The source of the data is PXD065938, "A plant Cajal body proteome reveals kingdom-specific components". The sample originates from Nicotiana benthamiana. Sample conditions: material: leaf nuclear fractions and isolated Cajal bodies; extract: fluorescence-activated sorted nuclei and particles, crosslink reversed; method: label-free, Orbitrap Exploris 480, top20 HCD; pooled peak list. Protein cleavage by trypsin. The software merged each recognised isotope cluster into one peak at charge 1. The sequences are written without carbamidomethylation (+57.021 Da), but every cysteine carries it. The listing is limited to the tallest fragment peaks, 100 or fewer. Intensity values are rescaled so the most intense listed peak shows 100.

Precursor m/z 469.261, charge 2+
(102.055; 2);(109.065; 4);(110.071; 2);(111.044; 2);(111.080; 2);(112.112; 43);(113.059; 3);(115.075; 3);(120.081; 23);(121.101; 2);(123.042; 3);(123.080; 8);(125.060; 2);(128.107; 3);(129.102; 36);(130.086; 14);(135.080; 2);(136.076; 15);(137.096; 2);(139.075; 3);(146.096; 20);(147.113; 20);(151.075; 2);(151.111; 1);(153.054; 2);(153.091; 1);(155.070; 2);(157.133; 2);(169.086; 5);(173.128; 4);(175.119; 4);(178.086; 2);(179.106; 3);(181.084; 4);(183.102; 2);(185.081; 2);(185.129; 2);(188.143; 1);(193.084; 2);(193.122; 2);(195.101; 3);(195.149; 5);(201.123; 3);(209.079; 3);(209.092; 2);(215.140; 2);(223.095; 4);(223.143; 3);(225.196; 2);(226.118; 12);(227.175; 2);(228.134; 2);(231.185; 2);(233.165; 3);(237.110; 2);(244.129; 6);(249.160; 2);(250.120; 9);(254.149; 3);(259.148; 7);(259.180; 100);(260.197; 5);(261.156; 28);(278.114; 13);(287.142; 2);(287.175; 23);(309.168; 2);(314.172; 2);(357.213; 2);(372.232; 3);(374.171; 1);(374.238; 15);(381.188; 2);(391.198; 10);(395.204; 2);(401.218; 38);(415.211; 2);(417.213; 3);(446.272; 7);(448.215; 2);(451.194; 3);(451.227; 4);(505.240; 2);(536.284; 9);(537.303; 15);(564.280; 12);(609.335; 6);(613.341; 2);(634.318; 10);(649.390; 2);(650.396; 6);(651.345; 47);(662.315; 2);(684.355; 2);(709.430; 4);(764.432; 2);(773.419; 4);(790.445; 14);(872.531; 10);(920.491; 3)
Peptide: VPFGYNLK
Probability: 60%
Neutral mass: 936.507 Da
Marked peaks: imm(F) 120.08 | y1-H2O 129.10 | y1-NH3 130.09 | imm(Y) 136.08 | y1 147.11 | y2 260.20 | y3-NH3 357.21 | y3 374.24 | YNL internal 391.20 | b4 401.22 | GYNL internal 448.22 | a5 536.28 | y4 537.30 | b5 564.28